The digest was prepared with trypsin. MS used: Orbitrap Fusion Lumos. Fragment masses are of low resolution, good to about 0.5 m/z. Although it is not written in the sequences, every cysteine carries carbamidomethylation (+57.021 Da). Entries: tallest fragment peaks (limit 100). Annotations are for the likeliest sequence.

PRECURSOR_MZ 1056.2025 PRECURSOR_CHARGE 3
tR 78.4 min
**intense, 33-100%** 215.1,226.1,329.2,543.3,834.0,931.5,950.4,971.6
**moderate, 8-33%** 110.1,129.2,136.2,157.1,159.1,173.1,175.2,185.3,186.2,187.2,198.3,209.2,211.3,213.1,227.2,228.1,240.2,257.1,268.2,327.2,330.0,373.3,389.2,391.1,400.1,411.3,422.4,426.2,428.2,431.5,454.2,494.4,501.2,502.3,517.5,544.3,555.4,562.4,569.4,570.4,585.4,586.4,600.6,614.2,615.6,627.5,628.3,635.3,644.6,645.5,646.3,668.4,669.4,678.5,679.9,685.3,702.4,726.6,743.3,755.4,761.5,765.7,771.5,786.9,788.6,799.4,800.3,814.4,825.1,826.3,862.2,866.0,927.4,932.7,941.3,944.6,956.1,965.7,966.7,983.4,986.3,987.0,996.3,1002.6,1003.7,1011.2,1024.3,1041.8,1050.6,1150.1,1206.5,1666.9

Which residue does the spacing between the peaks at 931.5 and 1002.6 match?
The separation is 71.1, consistent with alanine (A) at residue mass 71.0.

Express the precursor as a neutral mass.
3165.586 Da, obtained as 3 × (m/z − 1.00728).

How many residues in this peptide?
Residues: 30.

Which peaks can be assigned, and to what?
971.6 y27³⁺
950.4 b18²⁺
543.3 y5
931.5 y9
1150.1 y22²⁺
932.7 y9+i
678.5 y13²⁺
1002.6 y10
986.3 y19²⁺
743.3 y7 or y21³⁺
157.1 b2
175.2 y1
570.4 y11²⁺
110.1 H immonium
771.5 y14²⁺
159.1 W immonium

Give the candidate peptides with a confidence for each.
GVVPQM(+15.99)QLAQQGSLTAWSEHASTVTPALSR, 0.99

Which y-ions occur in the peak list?
y1, y5, y9, y10, y11, y13, y14, y19, y22 and y27.